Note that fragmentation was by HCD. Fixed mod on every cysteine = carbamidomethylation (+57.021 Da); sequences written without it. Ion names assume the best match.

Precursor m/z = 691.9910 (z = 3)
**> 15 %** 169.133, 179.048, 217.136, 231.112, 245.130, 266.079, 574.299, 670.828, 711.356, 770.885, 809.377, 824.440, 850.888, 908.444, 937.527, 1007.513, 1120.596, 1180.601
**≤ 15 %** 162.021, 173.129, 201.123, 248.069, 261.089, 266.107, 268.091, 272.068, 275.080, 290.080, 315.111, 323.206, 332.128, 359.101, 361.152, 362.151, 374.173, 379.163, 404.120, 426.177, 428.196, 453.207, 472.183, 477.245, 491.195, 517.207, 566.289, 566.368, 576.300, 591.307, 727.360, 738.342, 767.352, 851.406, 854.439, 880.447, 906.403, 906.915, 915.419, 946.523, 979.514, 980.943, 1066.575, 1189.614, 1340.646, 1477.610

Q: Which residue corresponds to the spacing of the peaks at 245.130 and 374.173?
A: Here the gap is 129.043, a match for glutamate (E) with its residue mass of 129.043.

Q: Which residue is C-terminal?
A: Lysine (K).

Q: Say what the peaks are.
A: y4 at 477.245, y5 at 574.299, y6 at 711.356, y7 at 824.440, y8 at 937.527, y9 at 1066.575, y10 at 1180.601, y11 at 1340.646, y11²⁺ at 670.828, y12²⁺ at 727.360, y13²⁺ at 770.885, y14²⁺ at 850.888, y15²⁺ at 915.419, y16²⁺ at 980.943, b2 at 245.130, b3 at 374.173, y15-H2O²⁺ at 906.403, y15-NH3²⁺ at 906.915, a2 at 217.136, internal-PGC at 315.111, internal-CSI at 361.152, internal-CNE at 404.120, internal-PGCL at 428.196, internal-ICNE at 517.207

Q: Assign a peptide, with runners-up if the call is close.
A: {"LMECSICNEIIHPGCLK": "99%"}

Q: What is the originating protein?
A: Lysine-specific demethylase 2B (KDM2B, Q8NHM5), residues 685 to 701.

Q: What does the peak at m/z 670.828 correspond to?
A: Peak at m/z 670.828, assigned y11²⁺: the last 11 residues (CNEIIHPGCLK), charge 2+.

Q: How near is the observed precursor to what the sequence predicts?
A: The computed m/z is 691.9911; the error is therefore -0.2 ppm.